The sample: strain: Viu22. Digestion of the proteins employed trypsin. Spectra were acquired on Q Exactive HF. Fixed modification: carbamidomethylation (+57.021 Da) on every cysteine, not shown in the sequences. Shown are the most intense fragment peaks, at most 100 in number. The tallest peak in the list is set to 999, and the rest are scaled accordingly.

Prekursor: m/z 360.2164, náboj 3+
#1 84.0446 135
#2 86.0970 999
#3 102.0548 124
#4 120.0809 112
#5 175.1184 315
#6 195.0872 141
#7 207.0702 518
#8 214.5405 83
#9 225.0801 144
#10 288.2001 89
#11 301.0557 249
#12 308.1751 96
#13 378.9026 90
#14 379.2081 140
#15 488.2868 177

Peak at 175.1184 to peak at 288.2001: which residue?
Peak-to-peak difference 113.0817; matches leucine or isoleucine (L/I), residue mass 113.0841.

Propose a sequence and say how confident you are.
HGLALVEALR
Reliability: firm
Other contenders: none in contention

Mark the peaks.
175.12 is y1, 288.20 is y2, 488.29 is y4, 195.09 is b2, 308.18 is b3, 379.21 is b4, 84.04 is Imm-E-H2O, 86.10 is Imm-L/I, 102.05 is Imm-E

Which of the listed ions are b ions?
b2, b3 and b4.

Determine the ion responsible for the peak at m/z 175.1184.
What appears at m/z 175.1184 is y1, namely the last residue (R), charge 1+.

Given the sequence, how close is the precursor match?
Computed m/z 360.2171, giving -1.9 ppm error.

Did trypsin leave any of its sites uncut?
Zero.